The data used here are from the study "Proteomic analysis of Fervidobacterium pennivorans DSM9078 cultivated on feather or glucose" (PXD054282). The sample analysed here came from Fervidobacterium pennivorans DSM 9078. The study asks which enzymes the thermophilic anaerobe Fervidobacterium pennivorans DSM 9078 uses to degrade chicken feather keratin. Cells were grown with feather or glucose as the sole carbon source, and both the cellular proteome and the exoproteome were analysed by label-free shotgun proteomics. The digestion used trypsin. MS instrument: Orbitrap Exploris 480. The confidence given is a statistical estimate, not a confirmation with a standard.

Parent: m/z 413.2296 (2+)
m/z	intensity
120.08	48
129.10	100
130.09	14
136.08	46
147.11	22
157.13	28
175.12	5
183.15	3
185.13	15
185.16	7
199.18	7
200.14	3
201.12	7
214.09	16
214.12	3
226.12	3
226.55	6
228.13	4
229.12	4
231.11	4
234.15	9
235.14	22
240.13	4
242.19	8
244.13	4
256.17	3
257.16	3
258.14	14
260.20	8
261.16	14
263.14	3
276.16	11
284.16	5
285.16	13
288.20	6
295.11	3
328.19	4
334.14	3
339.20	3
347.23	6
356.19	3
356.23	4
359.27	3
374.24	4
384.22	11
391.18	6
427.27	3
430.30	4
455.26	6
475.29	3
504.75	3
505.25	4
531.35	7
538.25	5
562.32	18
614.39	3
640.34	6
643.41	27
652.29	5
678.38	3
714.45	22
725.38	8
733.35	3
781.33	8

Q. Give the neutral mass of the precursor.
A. 824.445 Da, the result of (m/z minus 1.00728) times 2.

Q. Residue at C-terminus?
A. Lysine [K].

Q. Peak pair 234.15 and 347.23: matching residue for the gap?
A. With a residue mass of 113.08, leucine or isoleucine (L/I) matches the gap of 113.08.

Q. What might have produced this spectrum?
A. FM(ox)AIISK
P(correct): 99%

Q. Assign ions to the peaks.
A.
120.08 → imm F
129.10 → y1-H2O
130.09 → y1-NH3
147.11 → y1
231.11 → b2-CH4SO
234.15 → y2
295.11 → b2
347.23 → y3
531.35 → y5
678.38 → y6
Probably co-isolated: ILKVENFDEK (3+, m/z 412.23): y2 276.16, y3 391.18, y4 538.25, y5 652.29, y6 781.33